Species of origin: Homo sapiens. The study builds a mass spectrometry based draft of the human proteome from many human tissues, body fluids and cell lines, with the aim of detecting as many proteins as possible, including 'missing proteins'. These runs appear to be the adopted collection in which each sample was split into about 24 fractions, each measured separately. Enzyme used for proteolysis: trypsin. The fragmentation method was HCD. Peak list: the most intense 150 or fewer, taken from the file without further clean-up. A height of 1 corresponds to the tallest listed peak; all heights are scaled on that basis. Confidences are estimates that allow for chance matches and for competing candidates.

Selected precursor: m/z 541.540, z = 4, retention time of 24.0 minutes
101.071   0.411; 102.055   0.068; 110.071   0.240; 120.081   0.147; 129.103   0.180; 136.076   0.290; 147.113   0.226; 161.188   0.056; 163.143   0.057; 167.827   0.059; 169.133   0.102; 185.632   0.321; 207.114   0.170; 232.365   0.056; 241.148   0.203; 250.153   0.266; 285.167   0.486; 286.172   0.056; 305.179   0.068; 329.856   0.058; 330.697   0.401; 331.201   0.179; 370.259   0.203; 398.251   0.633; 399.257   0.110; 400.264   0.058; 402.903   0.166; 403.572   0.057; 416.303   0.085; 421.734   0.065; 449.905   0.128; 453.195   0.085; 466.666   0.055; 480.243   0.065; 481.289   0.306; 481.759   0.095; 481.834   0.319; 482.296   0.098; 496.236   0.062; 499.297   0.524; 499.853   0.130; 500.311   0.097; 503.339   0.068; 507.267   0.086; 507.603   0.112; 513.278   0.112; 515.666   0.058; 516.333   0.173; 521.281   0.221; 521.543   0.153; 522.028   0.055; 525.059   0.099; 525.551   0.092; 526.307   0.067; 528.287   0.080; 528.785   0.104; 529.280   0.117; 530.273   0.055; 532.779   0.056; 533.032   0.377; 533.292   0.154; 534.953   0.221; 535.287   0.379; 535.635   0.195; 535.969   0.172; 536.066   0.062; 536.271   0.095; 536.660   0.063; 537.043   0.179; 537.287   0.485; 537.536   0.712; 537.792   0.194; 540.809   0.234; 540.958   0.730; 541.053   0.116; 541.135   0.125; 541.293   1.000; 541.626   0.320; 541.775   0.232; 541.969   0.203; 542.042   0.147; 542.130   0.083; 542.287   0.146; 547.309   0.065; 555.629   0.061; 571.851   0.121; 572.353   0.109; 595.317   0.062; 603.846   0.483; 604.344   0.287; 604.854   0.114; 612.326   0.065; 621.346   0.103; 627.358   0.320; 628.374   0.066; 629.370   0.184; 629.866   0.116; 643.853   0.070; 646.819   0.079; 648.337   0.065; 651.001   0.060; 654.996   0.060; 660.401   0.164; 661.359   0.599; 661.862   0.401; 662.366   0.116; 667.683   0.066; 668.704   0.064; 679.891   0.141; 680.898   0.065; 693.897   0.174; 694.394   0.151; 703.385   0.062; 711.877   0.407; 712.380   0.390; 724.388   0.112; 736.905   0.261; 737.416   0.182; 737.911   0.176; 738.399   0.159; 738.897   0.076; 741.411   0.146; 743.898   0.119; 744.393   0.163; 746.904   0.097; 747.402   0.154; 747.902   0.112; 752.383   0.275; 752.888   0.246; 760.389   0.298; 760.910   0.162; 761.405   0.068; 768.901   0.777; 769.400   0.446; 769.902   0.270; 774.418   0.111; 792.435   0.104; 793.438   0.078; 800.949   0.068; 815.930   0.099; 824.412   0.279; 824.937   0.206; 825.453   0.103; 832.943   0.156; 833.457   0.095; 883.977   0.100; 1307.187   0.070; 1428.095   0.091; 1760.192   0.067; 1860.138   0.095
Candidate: RQITQNTDYRLNPM(ox)LRK, 99%
Modified residues: oxidation on M14; Formula: C91H155N31O28S; Monoisotopic mass: 2162.1379 Da; Neutral mass: 2162.131 Da; Order taken from the database: R1-Q2, Y9-L11, P13-M14, L15-R16
Peak labels: immonium Q = 101.071, y1-H2O+ = 129.103, immonium Y = 136.076, y1+ = 147.113, b4-H2O++ = 241.148, b4++ = 250.153, b2+ = 285.167, b2+ isotope = 286.172, b5-H2O++ = 305.179, y5++ = 330.697, y5++ isotope = 331.201, a3+ = 370.259, b3+ = 398.251, b3+ isotope = 399.257, b3+ 2nd isotope = 400.264, y9+++ = 402.903, y3+ = 416.303, b7++ = 421.734, b4-H2O+ = 481.289, b4-H2O+ isotope = 482.296, b4+ = 499.297, parent-H2O++++ = 537.043, parent-NH3++++ = 537.287, parent-NH3++++ isotope = 537.536, parent-NH3++++ 2nd isotope = 537.792, y13+++ = 555.629, y9-NH3++ = 595.317, y9++ = 603.846, y9++ isotope = 604.344, b5+ = 627.358, y10++ = 661.359, y10++ isotope = 661.862, y10++ 2nd isotope = 662.366, y11++ = 711.877, y11++ isotope = 712.380, b6-NH3+ = 724.388, y12-CH4SO++ = 736.905, b6+ = 741.411, b12++ = 752.383, b12++ isotope = 752.888, y12-NH3++ = 760.389, y12++ = 768.901, y12++ isotope = 769.400, y12++ 2nd isotope = 769.902, y6+ = 774.418, y13-NH3++ = 824.412, y13++ = 832.943